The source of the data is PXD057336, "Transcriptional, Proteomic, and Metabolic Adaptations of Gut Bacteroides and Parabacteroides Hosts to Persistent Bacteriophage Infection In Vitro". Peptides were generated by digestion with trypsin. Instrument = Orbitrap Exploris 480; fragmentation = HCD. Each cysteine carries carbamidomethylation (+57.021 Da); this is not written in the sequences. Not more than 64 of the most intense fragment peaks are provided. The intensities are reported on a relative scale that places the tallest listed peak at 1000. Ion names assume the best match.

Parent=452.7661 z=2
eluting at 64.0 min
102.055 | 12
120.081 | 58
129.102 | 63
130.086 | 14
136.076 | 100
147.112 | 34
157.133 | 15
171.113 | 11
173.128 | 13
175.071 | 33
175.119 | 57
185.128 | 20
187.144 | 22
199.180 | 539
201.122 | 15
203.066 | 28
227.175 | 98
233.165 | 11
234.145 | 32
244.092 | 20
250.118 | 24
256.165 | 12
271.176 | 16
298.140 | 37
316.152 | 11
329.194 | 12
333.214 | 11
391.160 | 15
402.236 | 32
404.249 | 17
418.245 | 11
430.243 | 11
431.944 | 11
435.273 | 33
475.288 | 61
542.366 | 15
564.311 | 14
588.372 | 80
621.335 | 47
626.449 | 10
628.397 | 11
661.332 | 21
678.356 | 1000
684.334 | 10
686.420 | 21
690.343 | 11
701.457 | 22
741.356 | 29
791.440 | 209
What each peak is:
- 175.119: y1 +R
- 435.273: y3 +FI
- 564.311: y4 +E
- 621.335: y5 +G
- 678.356: y6 +G
- 791.440: y7 +I
- 227.175: b2 +II
- 271.176: y2-NH3
- 418.245: y3-NH3
- 661.332: y6-NH3
- 199.180: a2
- 171.113: internal IG
- 244.092: internal GGE
- 391.160: internal GGEF
- 102.055: Imm-E
- 120.081: Imm-F
Match: IIGGEFIR
Reliability: 0.99
Chemical formula: C42H69N11O11
Monoisotopic mass: 903.5178 Da
Mass error: -0.2 ppm
Bond coverage: 6 of 7
Precursor neutral mass: 903.518 Da
Residues whose order the peaks leave open: F6-I7